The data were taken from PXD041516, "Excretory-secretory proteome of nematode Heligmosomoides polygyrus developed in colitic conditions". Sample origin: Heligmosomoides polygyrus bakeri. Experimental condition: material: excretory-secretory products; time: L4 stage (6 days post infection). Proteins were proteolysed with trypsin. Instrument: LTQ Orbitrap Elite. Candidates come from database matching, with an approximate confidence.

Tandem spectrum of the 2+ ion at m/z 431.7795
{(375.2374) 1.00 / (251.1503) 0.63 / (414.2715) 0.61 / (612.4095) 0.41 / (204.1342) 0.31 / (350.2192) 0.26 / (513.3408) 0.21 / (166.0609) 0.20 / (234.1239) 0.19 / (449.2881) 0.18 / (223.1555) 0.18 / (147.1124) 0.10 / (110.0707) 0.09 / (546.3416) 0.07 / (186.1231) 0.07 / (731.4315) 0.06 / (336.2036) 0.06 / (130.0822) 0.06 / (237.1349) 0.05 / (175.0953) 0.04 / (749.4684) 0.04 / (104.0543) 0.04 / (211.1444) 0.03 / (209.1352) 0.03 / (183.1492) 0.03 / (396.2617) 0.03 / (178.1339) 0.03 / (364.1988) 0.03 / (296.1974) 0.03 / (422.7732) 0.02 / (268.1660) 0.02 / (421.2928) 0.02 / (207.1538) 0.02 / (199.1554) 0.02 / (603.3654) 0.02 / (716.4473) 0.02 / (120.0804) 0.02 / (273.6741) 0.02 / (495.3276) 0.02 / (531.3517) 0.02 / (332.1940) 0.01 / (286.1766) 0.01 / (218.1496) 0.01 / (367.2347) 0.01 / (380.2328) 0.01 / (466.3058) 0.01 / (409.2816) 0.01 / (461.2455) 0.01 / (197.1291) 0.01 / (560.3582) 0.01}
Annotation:
110.0707  imm H
147.1124  y1+
183.1492  int PL-CO
186.1231  y2-H2O+
197.1291  int VP
204.1342  y2+
211.1444  int PL
223.1555  a2+
237.1349  int HV
251.1503  b2+
268.1660  int PLG
273.6741  b5++
296.1974  int VVP
336.2036  int HVV
350.2192  b3+
367.2347  int VPLG
375.2374  y7++
396.2617  y4-H2O+
409.2816  int VVPL
414.2715  y4+
421.2928  a4+
422.7732  precursor-H2O++
449.2881  b4+
513.3408  y5+
546.3416  b5+
612.4095  y6+
716.4473  b7+
749.4684  y7+
Suggested sequence: LHVVPLGK
Estimated probability: 50%
Alternative assignments: LHVVPIGK (50%)
I/L variants: identical fragment masses.
Observed mass: 861.544 Da